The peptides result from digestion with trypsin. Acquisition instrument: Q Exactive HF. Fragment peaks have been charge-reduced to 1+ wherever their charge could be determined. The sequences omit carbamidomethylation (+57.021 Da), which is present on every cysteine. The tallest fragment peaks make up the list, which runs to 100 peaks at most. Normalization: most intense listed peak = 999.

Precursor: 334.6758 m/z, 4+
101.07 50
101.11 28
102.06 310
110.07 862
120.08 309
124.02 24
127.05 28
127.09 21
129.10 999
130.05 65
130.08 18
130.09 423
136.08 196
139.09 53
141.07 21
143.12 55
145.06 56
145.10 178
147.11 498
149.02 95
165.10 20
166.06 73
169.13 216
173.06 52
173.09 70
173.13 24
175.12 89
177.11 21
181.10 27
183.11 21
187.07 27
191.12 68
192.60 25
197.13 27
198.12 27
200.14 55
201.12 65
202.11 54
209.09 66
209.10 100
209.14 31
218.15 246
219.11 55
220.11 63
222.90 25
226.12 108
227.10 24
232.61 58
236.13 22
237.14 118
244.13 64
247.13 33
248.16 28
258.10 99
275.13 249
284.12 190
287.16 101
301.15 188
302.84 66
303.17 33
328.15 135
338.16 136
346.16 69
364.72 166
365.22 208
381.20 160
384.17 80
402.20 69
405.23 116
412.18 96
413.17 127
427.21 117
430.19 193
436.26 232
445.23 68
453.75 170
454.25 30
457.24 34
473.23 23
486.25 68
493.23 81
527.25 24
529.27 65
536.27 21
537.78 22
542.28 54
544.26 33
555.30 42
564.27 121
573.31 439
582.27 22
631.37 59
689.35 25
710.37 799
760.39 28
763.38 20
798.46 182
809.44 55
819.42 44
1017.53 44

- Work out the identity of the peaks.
  147.11 y1 | 218.15 y2 | 365.22 y3 | 183.11 y3++ | 436.26 y4 | 573.31 y5 | 287.16 y5++ | 710.37 y6 | 809.44 y7 | 405.23 y7++ | 453.75 y8++ | 302.84 y8+++ | 244.13 b2 | 301.15 b3 | 430.19 b4 | 527.25 b5 | 763.38 b7 | 129.10 y1-H2O | 130.09 y1-NH3 | 200.14 y2-H2O | 201.12 y2-NH3 | 1017.53 y9-H2O | 537.78 y10-H2O++ | 226.12 b2-H2O | 227.10 b2-NH3 | 284.12 b3-NH3 | 412.18 b4-H2O | 413.17 b4-NH3 | 101.11 a1 | 402.20 a4 | 145.06 internal-N[Deamidated]G-CO | 169.13 internal-PV-CO | 173.06 internal-N[Deamidated]G | 187.07 internal-GE | 191.12 internal-AF-CO | 197.13 internal-PV | 209.10 internal-HA | 209.14 internal-VH-CO | 219.11 internal-AF | 237.14 internal-VH | 247.13 internal-HH-CO | 275.13 internal-HH | 346.16 internal-HHA | 427.21 internal-HAFA | 493.23 internal-HHAF | 542.28 internal-PVHHA | 689.35 internal-PVHHAF | 102.06 Imm-E | 110.07 Imm-H | 120.08 Imm-F

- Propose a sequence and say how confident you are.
  KN[Deamidated]GEPVHHAFAK (secure, 99%)